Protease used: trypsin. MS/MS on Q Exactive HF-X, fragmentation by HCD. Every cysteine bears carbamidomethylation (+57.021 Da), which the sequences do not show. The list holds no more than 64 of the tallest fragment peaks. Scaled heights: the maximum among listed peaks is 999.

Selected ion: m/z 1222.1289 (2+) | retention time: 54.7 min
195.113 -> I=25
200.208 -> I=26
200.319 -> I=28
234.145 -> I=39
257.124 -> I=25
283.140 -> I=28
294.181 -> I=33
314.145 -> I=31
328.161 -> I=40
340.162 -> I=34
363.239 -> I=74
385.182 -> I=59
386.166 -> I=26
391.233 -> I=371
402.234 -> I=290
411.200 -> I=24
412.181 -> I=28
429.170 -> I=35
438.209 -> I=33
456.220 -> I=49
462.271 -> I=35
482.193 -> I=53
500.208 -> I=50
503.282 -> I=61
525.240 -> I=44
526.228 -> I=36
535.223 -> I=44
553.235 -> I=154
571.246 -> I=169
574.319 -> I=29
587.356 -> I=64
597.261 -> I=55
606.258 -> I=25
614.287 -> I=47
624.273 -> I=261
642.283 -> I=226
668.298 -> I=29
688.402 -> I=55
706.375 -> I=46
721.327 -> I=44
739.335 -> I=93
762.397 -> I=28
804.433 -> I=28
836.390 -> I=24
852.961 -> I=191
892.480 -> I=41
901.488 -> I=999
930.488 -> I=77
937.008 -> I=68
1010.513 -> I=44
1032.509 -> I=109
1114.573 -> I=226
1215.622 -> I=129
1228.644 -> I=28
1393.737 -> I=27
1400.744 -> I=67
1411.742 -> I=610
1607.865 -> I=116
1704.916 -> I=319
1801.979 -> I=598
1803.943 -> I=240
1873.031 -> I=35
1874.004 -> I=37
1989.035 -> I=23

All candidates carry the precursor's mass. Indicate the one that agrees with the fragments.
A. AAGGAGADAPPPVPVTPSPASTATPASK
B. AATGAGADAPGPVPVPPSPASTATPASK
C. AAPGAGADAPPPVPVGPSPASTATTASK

Answer: A
The b and y ions that match come to 26 for A, 7 for B and 1 for C.

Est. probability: 0.99
Peak annotations: 195.113 is internal PP, 234.145 is y(2), 257.124 is b(4), 294.181 is internal PPV, 328.161 is b(5), 385.182 is b(6), 391.233 is internal PPPV, 402.234 is y(4), 438.209 is b(7)-18, 456.220 is b(7), 503.282 is y(5), 553.235 is b(8)-18, 571.246 is b(8), 574.319 is y(6), 587.356 is internal PPPVPV, 614.287 is a(9), 624.273 is b(9)-18, 642.283 is b(9), 706.375 is y(15)^2, 721.327 is b(10)-18, 739.335 is b(10), 762.397 is y(8), 804.433 is y(17)^2, 836.390 is b(11), 852.961 is y(18)^2, 892.480 is y(19)-18^2, 901.488 is y(19)^2, 930.488 is y(10), 937.008 is y(20)^2, 1032.509 is b(13), 1114.573 is y(12), 1215.622 is y(13), 1393.737 is y(15)-18, 1411.742 is y(15), 1607.865 is y(17), 1704.916 is y(18), 1801.979 is y(19)